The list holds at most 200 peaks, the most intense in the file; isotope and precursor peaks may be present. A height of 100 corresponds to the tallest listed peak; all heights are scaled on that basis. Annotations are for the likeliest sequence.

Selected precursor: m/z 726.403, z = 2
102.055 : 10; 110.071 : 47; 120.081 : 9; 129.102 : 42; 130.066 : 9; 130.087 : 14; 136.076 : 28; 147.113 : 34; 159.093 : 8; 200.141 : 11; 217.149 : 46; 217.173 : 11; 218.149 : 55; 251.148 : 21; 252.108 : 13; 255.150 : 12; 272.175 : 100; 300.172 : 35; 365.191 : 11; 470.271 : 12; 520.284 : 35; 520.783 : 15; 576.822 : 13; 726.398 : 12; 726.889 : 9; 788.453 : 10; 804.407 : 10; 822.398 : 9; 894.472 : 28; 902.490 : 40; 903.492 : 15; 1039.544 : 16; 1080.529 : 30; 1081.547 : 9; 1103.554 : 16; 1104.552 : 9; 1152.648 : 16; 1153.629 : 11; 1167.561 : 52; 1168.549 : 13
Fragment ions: y(1) +K (147.113), y(2) +A (218.149), y(7) (788.453), y(8) +N (902.490), y(9) +H (1039.544), y(9)^2 (520.284), y(10) +L (1152.648), y(10)^2 (576.822), b(2) +WI (300.172), y(1)-H2O (129.102), y(1)-NH3 (130.087), y(2)-H2O (200.141), b(9)-H2O (1103.554), a(2) (272.175), internal-LH (251.148), internal-HN (252.108), internal-LHN (365.191), immonium E (102.055), immonium H (110.071), immonium W (159.093), y(9)^2 isotope (520.783), y(8) isotope (903.492), b(9)-H2O isotope (1104.552)
Plausible peptides:
1) WILHNLNETIAK: 99%
Modifications: none; Theoretical neutral mass: 1450.7932 Da; Matched intensity: 65%; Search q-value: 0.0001; Precursor neutral mass: 1450.791 Da; Order not fixed by the main ion series: W1-I2, L6-I10

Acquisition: The sample was taken from Streptococcus mutans serotype C. Experimental condition: material: cytoplasmic membrane; medium: Terleckyj defined medium; genotype: srtA deletion. Enzymatic digestion was performed using trypsin. The data come from Q Exactive HF.